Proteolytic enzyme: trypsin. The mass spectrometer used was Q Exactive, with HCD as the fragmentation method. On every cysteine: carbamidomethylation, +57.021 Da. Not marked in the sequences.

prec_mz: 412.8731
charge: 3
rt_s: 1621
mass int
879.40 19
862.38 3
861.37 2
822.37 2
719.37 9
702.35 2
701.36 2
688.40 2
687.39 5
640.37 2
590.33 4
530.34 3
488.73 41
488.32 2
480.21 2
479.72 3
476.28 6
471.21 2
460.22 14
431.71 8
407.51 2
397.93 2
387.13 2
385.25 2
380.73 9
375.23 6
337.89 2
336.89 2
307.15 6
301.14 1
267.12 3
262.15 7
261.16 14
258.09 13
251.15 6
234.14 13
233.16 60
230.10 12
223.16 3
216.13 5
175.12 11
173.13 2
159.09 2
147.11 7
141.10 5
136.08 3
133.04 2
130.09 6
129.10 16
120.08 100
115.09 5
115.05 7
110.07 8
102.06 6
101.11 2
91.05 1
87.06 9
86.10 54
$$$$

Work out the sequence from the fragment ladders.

From precursor m/z 412.8731 and charge 3+, the neutral mass comes to 1235.597 Da.

y series | from C-terminus | start H2O + H+ (19.018):
y1 147.11: +128.09 = K
y2 234.14: +87.03 = S
y(n) 476.28: +242.14 = a gap that could be E + L/I, or K + N
y(n) 590.33: +114.05 = N
y(n) 719.37: +129.04 = E
y(n) 879.40: +160.03 = C(+57.02)
How far from the last y ion to MH+? 357.20 = residues left unassigned

These singly charged ions give only part of the sequence: [357.20]CEN[242.14]SK.

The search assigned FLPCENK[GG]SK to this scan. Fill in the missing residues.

FLP weighs 357.205, for the gap of 357.20.
K[GG] weighs 242.138, for the gap of 242.14.
The peptide's calculated mass is 1235.597 Da.

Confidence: 99%
Labelled peaks: {"Imm-F": 120.08, "a2": 233.16, "Imm-L/I": 86.10, "y7 2+": 488.73, "y6": 879.40, "y1-H2O": 129.10, "b2": 261.16, "int. PC": 258.09, "y2": 234.14, "int. PC-CO": 230.10, "y5": 719.37, "Imm-N": 87.06, "y1": 147.11, "y3": 476.28, "y1-NH3": 130.09, "Imm-E": 102.06, "y2-H2O": 216.13, "y4": 590.33, "y7-H2O 2+": 479.72, "y7-NH3 2+": 480.21, "Imm-C(cam)": 133.04, "int. PCE": 387.13, "y5-H2O": 701.36, "Imm-K": 101.11}